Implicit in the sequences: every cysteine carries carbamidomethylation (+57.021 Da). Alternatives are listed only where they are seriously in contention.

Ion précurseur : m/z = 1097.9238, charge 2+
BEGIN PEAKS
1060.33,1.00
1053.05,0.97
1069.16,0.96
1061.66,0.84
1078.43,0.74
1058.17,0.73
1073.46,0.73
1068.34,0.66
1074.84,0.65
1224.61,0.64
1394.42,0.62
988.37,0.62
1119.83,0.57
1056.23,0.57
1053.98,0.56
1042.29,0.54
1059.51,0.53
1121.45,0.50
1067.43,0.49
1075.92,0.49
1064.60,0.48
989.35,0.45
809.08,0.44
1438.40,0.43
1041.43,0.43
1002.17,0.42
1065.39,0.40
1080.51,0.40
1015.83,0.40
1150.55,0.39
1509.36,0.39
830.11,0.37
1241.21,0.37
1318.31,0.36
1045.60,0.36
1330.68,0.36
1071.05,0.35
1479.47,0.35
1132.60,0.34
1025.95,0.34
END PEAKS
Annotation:
988.37 → y9
1394.42 → y12 +CMD
1509.36 → y13 +D
1041.43 → y18^2
989.35 → y9+i
Possible peptides:
  LCNGIQDCMDGSDEGAHCR	60%
Measured neutral mass: 2193.833 Da

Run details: Source species: Mus musculus. Experimental condition: material: pulmonary artery smooth muscle cells; treatment: hypoxia. The digest was prepared with trypsin. Measurements were performed with Orbitrap Fusion ETD as the instrument. The fragment scans are low resolution (about ±0.5 m/z).